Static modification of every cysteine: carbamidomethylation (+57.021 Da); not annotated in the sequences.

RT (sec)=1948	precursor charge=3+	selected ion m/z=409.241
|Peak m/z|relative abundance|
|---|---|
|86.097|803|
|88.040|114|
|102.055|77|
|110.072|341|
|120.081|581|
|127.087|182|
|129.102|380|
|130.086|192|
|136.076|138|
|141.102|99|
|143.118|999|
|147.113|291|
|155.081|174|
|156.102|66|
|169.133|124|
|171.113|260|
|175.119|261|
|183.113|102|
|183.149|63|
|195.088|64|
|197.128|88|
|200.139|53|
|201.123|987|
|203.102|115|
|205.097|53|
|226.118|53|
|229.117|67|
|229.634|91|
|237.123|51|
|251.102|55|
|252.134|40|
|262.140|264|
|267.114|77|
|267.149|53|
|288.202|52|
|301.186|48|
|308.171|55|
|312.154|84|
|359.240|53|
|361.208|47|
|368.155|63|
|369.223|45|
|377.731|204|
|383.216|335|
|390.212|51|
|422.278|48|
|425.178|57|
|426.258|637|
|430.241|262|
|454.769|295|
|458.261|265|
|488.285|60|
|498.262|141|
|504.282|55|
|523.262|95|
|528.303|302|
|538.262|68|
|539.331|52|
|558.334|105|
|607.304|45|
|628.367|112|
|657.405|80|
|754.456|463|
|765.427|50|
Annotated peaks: 120.081 = imm F, 143.118 = a2, 171.113 = b2, 175.119 = y1, 252.134 = int GPP, 369.223 = y7-NH3++, 377.731 = y7++, 422.278 = int PPVK, 426.258 = y8++, 430.241 = y4, 454.769 = y9++, 528.303 = y10++, 558.334 = y5, 657.405 = y6, 754.456 = y7
Assignment: AVFGPPVKPASR
Confidence: very high
Other possibilities: -
Elemental formula: C57H92N16O14 | Theoretical neutral mass: 1224.6979 Da | Organism: Myxococcus xanthus | Residues whose order the peaks leave open: A1-V2, P9-S11
Looks chimeric with: DLTEHGLPVDK (3+, m/z 408.55): 147.113 = y1, 229.117 = b2, 262.140 = y2, 361.208 = y3, 458.261 = y4, 628.367 = y6, 765.427 = y7

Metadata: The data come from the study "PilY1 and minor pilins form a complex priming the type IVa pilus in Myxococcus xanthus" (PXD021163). Taxonomy: Myxococcus xanthus DK 1622. Proteins were cut into peptides with trypsin. The peptides were measured on Q Exactive.